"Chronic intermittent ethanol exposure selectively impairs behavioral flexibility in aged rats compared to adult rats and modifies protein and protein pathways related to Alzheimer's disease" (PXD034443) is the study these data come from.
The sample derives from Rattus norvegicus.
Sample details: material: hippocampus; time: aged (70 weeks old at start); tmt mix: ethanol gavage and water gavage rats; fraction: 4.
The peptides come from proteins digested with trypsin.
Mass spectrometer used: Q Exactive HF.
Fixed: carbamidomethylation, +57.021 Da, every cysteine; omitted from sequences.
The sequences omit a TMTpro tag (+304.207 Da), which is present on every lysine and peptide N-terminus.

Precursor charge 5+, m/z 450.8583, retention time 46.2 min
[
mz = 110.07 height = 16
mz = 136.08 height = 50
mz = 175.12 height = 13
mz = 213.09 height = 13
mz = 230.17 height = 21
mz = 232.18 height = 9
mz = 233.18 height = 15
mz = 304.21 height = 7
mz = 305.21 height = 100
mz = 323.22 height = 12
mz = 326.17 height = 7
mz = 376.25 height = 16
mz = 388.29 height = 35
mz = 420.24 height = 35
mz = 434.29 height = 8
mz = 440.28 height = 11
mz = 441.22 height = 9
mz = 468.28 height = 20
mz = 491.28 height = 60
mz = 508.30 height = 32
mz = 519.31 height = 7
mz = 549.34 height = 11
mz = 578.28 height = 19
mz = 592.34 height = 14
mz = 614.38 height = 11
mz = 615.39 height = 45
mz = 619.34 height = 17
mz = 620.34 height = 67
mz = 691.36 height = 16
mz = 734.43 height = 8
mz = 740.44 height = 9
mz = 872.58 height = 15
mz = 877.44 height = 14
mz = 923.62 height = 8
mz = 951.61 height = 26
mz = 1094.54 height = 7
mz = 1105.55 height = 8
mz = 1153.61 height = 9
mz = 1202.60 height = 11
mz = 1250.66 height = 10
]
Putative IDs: {"DVKPPDLWIHHER": "99%"}
Molecular formula: C91[13C]14H162N24[15N]4O26
Mass error: -0.7 ppm
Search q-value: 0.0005
From protein: Neogenin (Neo1, P97603)
Protein positions: 1126-1138
Species: Rattus norvegicus
Marked peaks: 305.21 -> tag ion | 420.24 -> b1+ | 951.61 -> b3+ | 578.28 -> y4+ | 110.07 -> immonium H | 691.36 -> y5+ | 877.44 -> y6+ | 175.12 -> y1+ | 1202.60 -> y9+ | 441.22 -> y3+ | 1105.55 -> y8+ | 923.62 -> a3+ | 326.17 -> int. PDL | 519.31 -> b2+